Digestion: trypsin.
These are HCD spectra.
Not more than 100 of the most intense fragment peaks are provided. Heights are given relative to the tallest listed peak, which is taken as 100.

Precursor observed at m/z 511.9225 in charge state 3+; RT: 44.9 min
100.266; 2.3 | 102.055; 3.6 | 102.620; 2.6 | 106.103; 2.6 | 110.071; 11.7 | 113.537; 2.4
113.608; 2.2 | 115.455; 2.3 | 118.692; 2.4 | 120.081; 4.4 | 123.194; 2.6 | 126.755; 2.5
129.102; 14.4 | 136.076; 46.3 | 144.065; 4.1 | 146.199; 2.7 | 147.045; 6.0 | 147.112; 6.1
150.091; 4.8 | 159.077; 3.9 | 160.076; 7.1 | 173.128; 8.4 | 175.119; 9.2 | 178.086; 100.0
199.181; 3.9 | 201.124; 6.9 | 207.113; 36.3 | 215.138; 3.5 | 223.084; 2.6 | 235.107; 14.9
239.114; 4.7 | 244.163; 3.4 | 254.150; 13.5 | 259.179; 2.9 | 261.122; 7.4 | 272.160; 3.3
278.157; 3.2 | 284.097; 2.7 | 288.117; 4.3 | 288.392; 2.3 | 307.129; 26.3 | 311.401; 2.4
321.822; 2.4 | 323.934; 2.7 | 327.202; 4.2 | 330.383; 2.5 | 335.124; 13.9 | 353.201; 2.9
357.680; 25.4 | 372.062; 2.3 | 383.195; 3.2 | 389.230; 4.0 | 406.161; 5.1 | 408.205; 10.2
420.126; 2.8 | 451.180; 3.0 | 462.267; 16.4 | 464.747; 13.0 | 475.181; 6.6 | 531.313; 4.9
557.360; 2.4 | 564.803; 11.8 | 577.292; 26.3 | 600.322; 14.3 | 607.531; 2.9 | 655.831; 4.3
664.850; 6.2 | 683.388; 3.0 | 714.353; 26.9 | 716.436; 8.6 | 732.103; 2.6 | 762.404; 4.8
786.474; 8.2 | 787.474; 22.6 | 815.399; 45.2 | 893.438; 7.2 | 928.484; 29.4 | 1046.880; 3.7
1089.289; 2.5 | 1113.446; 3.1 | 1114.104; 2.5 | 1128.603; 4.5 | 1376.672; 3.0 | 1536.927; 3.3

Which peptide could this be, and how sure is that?
#1 (ac)-YEASILTHDSSIR 0.99

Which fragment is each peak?
102.06 is imm E; 110.07 is imm H; 136.08 is imm Y; 159.08 is int. AS; 173.13 is int. SI-CO; 175.12 is y1; 178.09 is a1; 201.12 is int. SI; 215.14 is int. LT; 239.11 is int. TH; 254.15 is int. ASI-H2O; 272.16 is int. ASI; 288.12 is int. EAS; 307.13 is a2; 335.12 is b2; 357.68 is y6 2+; 406.16 is b3; 408.21 is y7 2+; 462.27 is y4; 464.75 is y8 2+; 475.18 is b4-H2O; 564.80 is y10 2+; 577.29 is y5; 600.32 is y11 2+; 664.85 is y12 2+; 714.35 is y6; 815.40 is y7; 928.48 is y8; 1128.60 is y10

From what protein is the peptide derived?
Fibrinogen gamma chain (FGG, P02679), residues 122 to 134.

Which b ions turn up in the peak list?
b2 and b3.